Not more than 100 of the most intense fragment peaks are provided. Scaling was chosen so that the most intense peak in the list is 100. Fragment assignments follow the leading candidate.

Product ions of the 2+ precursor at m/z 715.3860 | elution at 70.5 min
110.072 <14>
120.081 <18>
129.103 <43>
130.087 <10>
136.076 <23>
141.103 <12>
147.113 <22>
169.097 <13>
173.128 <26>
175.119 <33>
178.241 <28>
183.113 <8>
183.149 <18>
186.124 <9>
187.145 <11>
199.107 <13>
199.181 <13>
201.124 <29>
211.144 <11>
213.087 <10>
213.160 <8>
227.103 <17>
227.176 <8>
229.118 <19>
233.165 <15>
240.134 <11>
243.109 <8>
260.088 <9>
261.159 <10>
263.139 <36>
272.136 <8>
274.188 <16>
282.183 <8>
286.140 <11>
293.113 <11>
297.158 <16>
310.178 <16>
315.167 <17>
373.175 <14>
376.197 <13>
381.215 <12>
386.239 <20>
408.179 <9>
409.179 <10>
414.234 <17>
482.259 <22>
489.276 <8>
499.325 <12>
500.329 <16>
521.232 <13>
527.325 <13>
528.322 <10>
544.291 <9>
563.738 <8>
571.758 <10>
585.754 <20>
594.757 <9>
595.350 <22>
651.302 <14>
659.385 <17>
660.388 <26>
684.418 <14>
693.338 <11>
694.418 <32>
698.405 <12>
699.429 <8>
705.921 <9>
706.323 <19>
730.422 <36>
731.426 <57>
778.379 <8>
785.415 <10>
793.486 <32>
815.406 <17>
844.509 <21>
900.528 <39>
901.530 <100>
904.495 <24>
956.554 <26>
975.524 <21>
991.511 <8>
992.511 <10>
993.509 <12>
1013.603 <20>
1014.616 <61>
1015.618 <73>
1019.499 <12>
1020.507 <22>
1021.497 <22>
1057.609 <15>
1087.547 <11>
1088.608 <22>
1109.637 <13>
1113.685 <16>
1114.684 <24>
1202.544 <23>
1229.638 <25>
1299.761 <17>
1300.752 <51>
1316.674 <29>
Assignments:
- y1-H2O, 129.103
- y1-NH3, 130.087
- imm(Y), 136.076
- y1, 147.113
- a2, 173.128
- b2-H2O, 183.113
- b2, 201.124
- b3-H2O, 240.134
- y2, 310.178
- b4, 373.175
- y3, 381.215
- y4, 482.259
- y5, 595.350
- y6, 694.418
- y7, 793.486
- y8, 956.554
- y9, 1057.609
- y11, 1229.638
- y12, 1316.674
Candidate peptides:
* LSGDTYVVLTAYK (very strong)
Elemental formula: C66H104N14O21
Precursor error: +5.2 ppm
Intensity explained: 22%
Cleavages seen: 11 of 12
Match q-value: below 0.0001

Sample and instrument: Organism of origin: Moorella thermoacetica ATCC 39073. The sample: strain: ATCC 39073. For digestion, trypsin was used. The instrument was Orbitrap Fusion Lumos, and the fragmentation method was HCD.